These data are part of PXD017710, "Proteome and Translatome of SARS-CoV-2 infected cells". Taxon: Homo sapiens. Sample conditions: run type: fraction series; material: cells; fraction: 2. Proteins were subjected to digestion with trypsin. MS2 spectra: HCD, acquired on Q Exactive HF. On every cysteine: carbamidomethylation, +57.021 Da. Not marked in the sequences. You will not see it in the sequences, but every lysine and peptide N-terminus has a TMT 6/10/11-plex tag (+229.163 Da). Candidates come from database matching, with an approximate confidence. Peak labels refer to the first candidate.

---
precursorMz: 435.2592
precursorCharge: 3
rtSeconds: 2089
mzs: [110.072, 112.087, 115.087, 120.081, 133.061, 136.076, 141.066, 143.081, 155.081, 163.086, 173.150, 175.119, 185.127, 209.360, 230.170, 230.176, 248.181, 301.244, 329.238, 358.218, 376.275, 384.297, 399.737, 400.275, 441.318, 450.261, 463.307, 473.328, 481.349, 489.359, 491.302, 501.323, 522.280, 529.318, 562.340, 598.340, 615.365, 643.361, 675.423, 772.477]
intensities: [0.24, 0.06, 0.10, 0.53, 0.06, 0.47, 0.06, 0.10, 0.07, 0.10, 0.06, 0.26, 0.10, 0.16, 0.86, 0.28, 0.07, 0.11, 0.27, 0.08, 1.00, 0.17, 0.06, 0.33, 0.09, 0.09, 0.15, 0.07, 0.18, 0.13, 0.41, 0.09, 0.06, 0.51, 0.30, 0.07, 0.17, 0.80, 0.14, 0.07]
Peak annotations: 376.275 (y1 +K), 491.302 (y2 +D), 562.340 (y3 +A), 329.238 (b1 +V), 400.275 (b2 +A), 529.318 (b3 +E), 643.361 (b4 +N), 301.244 (a1), 501.323 (a3), 615.365 (a4), 230.170 (cleaved tag)
What it could be:
1) VAENVADK: confident
Modifications: only the fixed ones
Intensity explained: 55%
Bond coverage: 7 of 7
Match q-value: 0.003
From protein: Protein GOLM2 (GOLM2, Q6P4E1)